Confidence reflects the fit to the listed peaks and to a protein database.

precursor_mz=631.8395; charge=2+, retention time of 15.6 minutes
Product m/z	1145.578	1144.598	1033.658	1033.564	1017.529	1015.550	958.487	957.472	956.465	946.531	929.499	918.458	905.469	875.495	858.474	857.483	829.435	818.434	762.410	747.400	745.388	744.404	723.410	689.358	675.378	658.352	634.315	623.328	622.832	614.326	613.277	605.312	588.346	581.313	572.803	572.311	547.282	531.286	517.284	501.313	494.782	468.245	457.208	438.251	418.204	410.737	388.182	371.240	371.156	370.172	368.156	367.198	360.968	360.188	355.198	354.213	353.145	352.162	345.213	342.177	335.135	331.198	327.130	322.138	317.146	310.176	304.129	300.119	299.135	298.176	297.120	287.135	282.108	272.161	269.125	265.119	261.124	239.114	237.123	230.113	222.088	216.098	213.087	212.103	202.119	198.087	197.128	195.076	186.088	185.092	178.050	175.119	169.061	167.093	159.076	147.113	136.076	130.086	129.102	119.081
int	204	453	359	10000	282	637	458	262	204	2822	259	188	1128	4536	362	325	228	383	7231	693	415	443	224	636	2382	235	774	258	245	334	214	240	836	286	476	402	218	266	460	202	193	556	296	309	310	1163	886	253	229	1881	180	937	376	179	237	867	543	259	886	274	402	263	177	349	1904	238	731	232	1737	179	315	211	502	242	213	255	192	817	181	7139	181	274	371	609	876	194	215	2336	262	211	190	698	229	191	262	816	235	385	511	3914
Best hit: TQSALSSSRPTK, 99%
Elemental formula: C51H91N17O20; Monoisotopic mass: 1261.6626 Da; Precursor error: +1.4 ppm; Intensity explained: 67%; Backbone bonds with an ion: 10 of 11; Observed mass: 1261.664 Da
Assigned peaks: y1 at 147.11, y3 at 345.21, y4 at 501.31, y5 at 588.35, y6 at 675.38, y7 at 762.41, y8 at 875.50, y8++ at 438.25, y9 at 946.53, y10 at 1033.56, y10++ at 517.28, y11++ at 581.31, b2 at 230.11, b3 at 317.15, b4 at 388.18, b9 at 918.46, y1-H2O at 129.10, y1-NH3 at 130.09, y6-NH3 at 658.35, y7-H2O at 744.40, y7-NH3 at 745.39, y8-H2O at 857.48, y8-NH3 at 858.47, y9-NH3 at 929.50, y10-H2O at 1015.55, y11-NH3 at 1144.60, y11-H2O++ at 572.31, y11-NH3++ at 572.80, b2-H2O at 212.10, b2-NH3 at 213.09, b3-H2O at 299.14, b3-NH3 at 300.12, b4-H2O at 370.17, b4-NH3 at 371.16, a2 at 202.12, a4 at 360.19, p-H2O++ at 622.83, p-NH3++ at 623.33, internal SA at 159.08, internal QS-H2O at 198.09, internal QS at 216.10, internal QSA-H2O at 269.13, internal SAL at 272.16, internal QSA at 287.14, internal SSSR at 418.20

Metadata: The sample originates from Homo sapiens. Recorded for this sample: clinical group: histologically normal; time: adult; material: B cells; extract: basic reversed-phase peptide fractionation; method: basic reversed-phase fractionation, LTQ Orbitrap Elite; fraction: 15. The data were collected using HCD fragmentation.